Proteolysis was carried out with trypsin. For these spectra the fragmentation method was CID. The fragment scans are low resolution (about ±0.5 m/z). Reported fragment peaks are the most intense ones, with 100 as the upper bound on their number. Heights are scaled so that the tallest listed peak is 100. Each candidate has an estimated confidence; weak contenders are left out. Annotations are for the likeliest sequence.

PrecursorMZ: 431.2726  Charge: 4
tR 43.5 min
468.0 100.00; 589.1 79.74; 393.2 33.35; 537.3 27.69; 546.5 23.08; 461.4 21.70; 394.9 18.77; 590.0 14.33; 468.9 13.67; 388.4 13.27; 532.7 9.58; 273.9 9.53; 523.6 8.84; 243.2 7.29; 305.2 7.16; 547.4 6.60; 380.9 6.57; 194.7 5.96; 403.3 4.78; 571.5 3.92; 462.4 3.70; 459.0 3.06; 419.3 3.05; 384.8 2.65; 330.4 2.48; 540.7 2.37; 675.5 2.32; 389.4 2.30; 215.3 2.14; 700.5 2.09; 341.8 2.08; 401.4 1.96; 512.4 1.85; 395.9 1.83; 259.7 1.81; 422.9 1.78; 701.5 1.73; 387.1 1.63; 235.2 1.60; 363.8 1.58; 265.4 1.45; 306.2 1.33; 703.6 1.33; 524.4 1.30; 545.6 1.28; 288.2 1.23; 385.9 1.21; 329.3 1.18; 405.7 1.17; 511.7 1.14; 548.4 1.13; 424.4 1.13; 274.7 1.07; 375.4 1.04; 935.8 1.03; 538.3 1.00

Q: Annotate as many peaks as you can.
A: y(5) = 571.5 | y(6) +E = 700.5 | y(7)^2 +H = 419.3 | y(8)^2 +P = 468.0 | y(9)^2 +E = 532.7 | y(10)^2 +L = 589.1 | y(10)^3 = 393.2 | y(11)^3 +K(tmtpro) = 537.3 | b(2) +LK(tmtpro) = 546.5 | b(2)^2 = 273.9 | b(3)^2 +L = 330.4 | b(4)^2 +E = 394.9 | y(9)-18^2 or y(9)-17^2 = 523.6 | b(2)+i = 547.4

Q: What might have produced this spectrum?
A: LK(tmtpro)LEPHEGLLLR [high]

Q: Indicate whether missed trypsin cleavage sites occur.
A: Yes: after K2 (1 in all).